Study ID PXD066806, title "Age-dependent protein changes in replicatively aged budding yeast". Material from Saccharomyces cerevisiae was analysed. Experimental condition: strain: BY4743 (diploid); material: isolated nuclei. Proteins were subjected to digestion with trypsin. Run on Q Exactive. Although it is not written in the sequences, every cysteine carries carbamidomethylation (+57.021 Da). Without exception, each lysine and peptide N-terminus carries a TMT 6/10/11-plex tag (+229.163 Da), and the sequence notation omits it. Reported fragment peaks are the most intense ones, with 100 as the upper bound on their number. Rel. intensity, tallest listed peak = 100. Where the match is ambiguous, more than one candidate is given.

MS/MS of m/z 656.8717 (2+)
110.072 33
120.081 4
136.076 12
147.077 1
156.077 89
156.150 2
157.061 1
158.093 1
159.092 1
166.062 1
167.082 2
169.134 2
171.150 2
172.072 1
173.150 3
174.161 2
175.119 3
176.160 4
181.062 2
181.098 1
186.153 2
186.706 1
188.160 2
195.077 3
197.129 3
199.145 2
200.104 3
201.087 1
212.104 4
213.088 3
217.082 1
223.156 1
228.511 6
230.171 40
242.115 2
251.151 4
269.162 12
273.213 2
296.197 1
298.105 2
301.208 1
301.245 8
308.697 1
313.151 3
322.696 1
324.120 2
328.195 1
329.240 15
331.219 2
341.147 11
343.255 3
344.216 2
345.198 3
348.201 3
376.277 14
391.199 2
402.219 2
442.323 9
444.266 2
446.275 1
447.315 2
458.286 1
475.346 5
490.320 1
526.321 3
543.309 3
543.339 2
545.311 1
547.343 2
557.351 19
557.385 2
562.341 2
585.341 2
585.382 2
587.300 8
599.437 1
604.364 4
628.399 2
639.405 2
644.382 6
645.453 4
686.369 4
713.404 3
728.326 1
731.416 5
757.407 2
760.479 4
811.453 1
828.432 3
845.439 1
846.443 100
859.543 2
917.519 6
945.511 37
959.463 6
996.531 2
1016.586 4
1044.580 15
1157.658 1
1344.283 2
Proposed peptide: VIDSSDVVIH (prob. 99%)
Modifications: only the fixed ones; Calculated mass: 1311.7237 Da; Mass error: +3.9 ppm; Explained intensity: 66%; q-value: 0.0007; Taxon: Saccharomyces cerevisiae; Measured neutral mass: 1311.729 Da; Order taken from the database: none
Assignments: immonium H 110.072; y(1) 156.077; int VV-CO 171.150; int VV 199.145; intact tag 230.171; y(2)-H2O 251.151; y(2) 269.162; a(1) 301.245; b(1) 329.240; b(2) 442.323; b(3) 557.351; b(4) 644.382; b(5)-H2O 713.404; b(5) 731.416; b(6)-H2O 828.432; b(6) 846.443; a(7) 917.519; b(7) 945.511; a(8) 1016.586; b(8) 1044.580; b(9) 1157.658